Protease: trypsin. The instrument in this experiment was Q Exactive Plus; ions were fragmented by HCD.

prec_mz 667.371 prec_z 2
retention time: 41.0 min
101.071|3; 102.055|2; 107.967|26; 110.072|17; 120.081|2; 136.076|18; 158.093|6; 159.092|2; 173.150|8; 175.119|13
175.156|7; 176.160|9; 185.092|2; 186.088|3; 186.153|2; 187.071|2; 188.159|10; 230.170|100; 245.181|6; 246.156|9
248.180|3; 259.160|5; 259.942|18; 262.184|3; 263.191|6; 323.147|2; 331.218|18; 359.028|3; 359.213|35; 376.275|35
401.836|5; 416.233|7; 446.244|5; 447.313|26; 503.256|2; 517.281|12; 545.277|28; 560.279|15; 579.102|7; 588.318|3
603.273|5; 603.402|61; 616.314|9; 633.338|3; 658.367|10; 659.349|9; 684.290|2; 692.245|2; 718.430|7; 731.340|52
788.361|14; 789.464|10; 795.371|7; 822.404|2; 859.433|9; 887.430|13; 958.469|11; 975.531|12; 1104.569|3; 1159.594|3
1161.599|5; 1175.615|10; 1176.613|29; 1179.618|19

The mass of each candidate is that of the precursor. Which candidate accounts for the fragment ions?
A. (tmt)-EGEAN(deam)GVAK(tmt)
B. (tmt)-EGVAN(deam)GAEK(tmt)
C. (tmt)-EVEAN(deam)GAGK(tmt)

A: (tmt)-EGEAN(deam)GVAK(tmt). b and y ions with a match: 14 for A, 5 for B and 5 for C.

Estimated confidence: very high
Peak identities:
Imm-E 102.055
int(GE) 187.071
intact tag 230.170
a1 331.218
b1 359.213
y1 376.275
b2 416.233
y2 447.313
a3 517.281
b3 545.277
a4 588.318
y4 603.402
b4 616.314
precursor-H2O++ 658.367
y5 718.430
b5 731.340
b6 788.361
y6 789.464
a7 859.433
b7 887.430
b8 958.469
y8 975.531